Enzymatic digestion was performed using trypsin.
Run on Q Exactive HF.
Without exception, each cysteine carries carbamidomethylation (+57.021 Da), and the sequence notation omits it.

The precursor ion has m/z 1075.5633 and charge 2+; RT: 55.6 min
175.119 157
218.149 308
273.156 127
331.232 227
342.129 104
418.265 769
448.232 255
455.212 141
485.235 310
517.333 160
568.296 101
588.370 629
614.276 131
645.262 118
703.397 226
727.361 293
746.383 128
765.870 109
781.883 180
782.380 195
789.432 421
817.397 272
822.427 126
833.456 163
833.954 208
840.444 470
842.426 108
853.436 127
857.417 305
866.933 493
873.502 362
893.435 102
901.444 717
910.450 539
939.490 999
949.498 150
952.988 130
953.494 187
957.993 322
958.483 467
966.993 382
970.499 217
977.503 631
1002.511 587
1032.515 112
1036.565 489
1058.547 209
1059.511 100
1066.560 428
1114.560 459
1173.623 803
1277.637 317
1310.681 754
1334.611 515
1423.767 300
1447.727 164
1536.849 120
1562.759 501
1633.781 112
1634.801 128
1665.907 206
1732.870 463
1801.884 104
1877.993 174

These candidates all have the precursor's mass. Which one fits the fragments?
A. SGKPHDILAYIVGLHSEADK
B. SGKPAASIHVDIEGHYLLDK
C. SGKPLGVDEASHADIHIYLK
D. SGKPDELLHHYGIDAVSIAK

D, namely SGKPDELLHHYGIDAVSIAK. b and y ions matched: 5 for A, 4 for B, 4 for C and 32 for D.

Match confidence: very strong, 99%
Fragment ions: 218.15 is y2 | 273.16 is b3 | 331.23 is y3 | 342.13 is internal PDE | 418.27 is y4 | 455.21 is internal PDEL | 485.24 is b5 | 517.33 is y5 | 568.30 is internal PDELL | 588.37 is y6 | 614.28 is b6 | 703.40 is y7 | 727.36 is b7 | 781.88 is b14++ | 782.38 is b14++ isotope | 817.40 is b15++ | 822.43 is b8-H2O | 833.46 is y15++ | 833.95 is y15++ isotope | 840.44 is b8 | 866.93 is b16++ | 873.50 is y9 | 901.44 is b17-H2O++ | 910.45 is b17++ | 939.49 is y17++ | 957.99 is b18-H2O++ | 958.48 is b18-NH3++ | 966.99 is b18++ | 977.50 is b9 | 1002.51 is b19++ | 1036.57 is y10 | 1066.56 is prec-H2O++ | 1114.56 is b10 | 1173.62 is y11 | 1310.68 is y12 | 1423.77 is y13 | 1447.73 is b13 | 1536.85 is y14 | 1562.76 is b14 | 1633.78 is b15 | 1665.91 is y15 | 1732.87 is b16 | 1801.88 is b17-H2O